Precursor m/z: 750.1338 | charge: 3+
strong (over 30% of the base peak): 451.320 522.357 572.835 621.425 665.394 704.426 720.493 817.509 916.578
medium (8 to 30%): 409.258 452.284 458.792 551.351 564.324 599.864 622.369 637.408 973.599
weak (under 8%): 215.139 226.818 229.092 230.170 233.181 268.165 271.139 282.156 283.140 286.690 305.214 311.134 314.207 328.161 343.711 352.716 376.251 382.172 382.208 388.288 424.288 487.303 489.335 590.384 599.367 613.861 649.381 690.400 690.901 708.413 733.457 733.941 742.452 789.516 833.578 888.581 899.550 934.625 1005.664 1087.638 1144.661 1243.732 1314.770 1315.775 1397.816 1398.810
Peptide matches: {"[TMTpro]-ALTNLVGNGVATIVVAK[TMTpro]": "secure, 99%"}
Modifications: a TMTpro tag on the N-terminus and a TMTpro tag on K17
Monoisotopic mass: 2247.3811 Da
Precursor mass error: -0.7 ppm
Cleavages seen: 16 of 16
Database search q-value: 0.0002
Order not shown by the fragments: none
Identified fragments: 215.139 = internal-LT, 229.092 = internal-GNG, 271.139 = internal-VGN, 305.214 = whole tag, 314.207 = internal-TIV, 328.161 = internal-VGNG, 376.251 = b(1), 451.320 = y(1), 489.335 = b(2), 522.357 = y(2), 590.384 = b(3), 621.425 = y(3), 704.426 = b(4), 720.493 = y(4), 789.516 = a(5), 817.509 = b(5), 833.578 = y(5), 888.581 = a(6), 899.550 = b(6)-NH3, 916.578 = b(6), 934.625 = y(6), 973.599 = b(7), 1005.664 = y(7), 1087.638 = b(8), 1144.661 = b(9), 1243.732 = b(10), 1314.770 = b(11), 1315.775 = b(11) isotope, 1397.816 = b(12)-H2O, 1398.810 = b(12)-H2O isotope

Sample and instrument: Digestion enzyme: trypsin. Instrument = Orbitrap Fusion Lumos.